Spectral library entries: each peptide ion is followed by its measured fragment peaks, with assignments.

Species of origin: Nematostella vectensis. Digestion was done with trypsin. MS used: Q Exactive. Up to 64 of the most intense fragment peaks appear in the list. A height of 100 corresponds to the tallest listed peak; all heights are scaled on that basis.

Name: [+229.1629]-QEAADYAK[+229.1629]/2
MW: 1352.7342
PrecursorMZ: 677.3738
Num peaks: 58
100.100 2
136.075 3 immonium Y
156.122 1
158.135 3
173.149 5
175.156 7
186.152 2
188.159 10
219.146 1
229.165 1
230.169 100 tag ion
247.196 6
258.108 2 internal AAD
330.233 24 a1
357.225 1
358.227 41 b1
376.274 39 y1
387.150 1 internal EAAD
447.311 25 y2
453.247 2
459.275 14 a2
487.270 46 b2
530.312 6 a3
558.306 28 b3
568.274 1
592.365 1 y3-18
601.349 4 a4
609.372 1
610.374 78 y3
629.343 17 b4
638.312 1
646.372 2
672.385 3
707.390 1 y4-18
708.373 1 y4-17
710.347 2
725.401 20 y4
727.343 4 b5-17
743.369 1
744.370 88 b5
796.437 23 y5
839.395 2
867.473 29 y6
879.438 4 a6
907.432 25 b6
950.481 2 a7
967.446 1
978.468 19 b7
995.501 2
996.517 28 y7
1039.485 3
1106.561 3
1124.574 15
1166.589 2
1178.592 10
1195.612 18
1196.611 91
1335.726 13
Probability correct: 99%